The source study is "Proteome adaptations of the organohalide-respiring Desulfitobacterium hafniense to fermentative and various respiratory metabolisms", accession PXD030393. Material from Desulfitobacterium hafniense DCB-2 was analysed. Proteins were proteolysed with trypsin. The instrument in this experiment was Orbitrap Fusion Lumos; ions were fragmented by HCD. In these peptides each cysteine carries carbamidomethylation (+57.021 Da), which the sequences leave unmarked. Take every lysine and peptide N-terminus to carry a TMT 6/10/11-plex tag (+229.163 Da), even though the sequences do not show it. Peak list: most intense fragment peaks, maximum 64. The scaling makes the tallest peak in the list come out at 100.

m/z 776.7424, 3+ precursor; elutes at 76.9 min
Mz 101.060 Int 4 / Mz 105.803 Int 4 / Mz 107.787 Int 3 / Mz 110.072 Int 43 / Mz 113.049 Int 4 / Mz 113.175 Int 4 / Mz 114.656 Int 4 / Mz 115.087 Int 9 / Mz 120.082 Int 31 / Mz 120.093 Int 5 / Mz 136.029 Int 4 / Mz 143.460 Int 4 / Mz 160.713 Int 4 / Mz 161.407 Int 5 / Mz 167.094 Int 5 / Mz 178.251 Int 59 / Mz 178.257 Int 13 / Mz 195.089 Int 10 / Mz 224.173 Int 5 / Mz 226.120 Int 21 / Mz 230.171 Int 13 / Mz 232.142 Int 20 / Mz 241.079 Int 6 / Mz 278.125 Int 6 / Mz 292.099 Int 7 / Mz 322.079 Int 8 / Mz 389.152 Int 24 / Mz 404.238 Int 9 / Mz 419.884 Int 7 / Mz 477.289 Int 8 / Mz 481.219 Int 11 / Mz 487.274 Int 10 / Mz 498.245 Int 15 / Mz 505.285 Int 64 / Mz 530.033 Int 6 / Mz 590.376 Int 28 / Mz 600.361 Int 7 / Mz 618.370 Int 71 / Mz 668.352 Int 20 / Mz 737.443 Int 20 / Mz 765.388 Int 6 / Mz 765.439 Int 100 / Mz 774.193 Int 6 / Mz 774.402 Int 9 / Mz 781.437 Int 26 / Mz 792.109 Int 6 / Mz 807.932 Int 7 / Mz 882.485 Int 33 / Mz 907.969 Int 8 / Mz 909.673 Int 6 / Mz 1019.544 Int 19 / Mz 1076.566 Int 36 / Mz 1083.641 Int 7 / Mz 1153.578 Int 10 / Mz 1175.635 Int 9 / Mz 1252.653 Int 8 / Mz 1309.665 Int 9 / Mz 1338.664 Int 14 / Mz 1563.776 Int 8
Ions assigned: 110.072 = imm(H), 120.082 = imm(F), 167.094 = internal-GH-CO, 195.089 = internal-GH, 226.120 = internal-PQ, 230.171 = intact tag, 232.142 = y2, 292.099 = internal-QM[Dioxidation], 389.152 = internal-PQM[Dioxidation], 404.238 = b2, 477.289 = a3, 481.219 = y4-NH3, 487.274 = b3-H2O, 498.245 = y4, 505.285 = b3, 590.376 = a4, 600.361 = b4-H2O, 618.370 = b4, 668.352 = y6, 737.443 = a5, 765.388 = b12-H2O++, 765.439 = b5, 774.402 = b12++, 781.437 = y7, 882.485 = y8, 1019.544 = y9, 1076.566 = y10, 1153.578 = b8, 1175.635 = y11, 1252.653 = b9, 1309.665 = b10, 1338.664 = y12, 1563.776 = y14
First choice: SSTIFPQM[Dioxidation]VGHTIAVHEGR
P(correct): 0.90
Modifications: dioxidation on M8
Elemental formula: C98[13C]4H163N28[15N]O31S
Mass error: +6.8 ppm
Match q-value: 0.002
Protein: Small ribosomal subunit protein uS19 (rpsS, B8G1X0)
Residues: 37-55
Neutral mass: 2327.205 Da